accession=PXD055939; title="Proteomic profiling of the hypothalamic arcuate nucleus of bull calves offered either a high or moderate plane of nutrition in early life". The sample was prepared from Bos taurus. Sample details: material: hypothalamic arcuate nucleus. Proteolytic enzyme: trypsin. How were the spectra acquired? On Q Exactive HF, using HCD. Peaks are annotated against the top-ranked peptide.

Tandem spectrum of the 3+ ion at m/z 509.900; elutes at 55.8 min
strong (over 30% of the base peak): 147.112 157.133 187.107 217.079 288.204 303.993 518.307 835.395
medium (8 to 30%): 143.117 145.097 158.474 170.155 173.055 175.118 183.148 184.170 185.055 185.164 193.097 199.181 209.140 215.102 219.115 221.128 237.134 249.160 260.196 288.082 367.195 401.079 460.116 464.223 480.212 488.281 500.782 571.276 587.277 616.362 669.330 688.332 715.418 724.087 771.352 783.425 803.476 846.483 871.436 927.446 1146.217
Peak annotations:
m/z 175.118: y1 +R
m/z 288.204: y2 +L
m/z 927.446: y8
m/z 464.223: y8++
m/z 571.276: y10++ +DV
m/z 173.055: b2 +DG
m/z 288.082: b3 +D
Putative IDs:
  DGDVDVGSGHWDLR (0.90)
Mods: none
Chemical formula: C64H94N20O24
Calculated mass: 1526.6750 Da
Explained intensity: 20%
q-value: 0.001
Protein: Diacylglycerol O-acyltransferase 1 (DGAT1, Q8MK44)
Position in protein: 51-64